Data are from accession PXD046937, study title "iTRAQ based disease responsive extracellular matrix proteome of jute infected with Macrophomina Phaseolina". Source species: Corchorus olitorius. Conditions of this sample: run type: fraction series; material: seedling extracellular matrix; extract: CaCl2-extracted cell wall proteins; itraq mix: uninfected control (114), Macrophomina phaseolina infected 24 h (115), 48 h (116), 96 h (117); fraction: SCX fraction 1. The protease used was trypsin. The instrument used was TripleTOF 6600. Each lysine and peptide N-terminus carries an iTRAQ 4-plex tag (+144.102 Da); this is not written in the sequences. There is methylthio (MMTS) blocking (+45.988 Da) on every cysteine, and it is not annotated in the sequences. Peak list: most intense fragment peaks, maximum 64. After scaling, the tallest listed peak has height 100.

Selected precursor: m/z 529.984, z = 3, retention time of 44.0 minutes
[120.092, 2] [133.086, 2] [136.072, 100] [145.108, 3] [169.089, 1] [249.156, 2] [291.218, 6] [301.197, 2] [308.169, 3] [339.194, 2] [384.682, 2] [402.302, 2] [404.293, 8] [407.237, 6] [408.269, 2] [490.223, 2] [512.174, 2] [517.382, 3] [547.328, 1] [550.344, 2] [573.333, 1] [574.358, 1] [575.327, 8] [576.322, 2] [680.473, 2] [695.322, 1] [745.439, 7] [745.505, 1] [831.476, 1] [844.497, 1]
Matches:
#1 YVPAIGYYILK	0.95
Elemental formula: C74[13C]6H122N14[15N]2O17; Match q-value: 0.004; Protein's organism: Corchorus olitorius; Order not fixed by the main ion series: P3-A4, I5-G6
Peak labels: 136.072: imm(Y) | 145.108: whole tag | 291.218: y1 | 308.169: b1 | 404.293: y2 | 407.237: b2 | 517.382: y3 | 575.327: b4 | 745.439: b6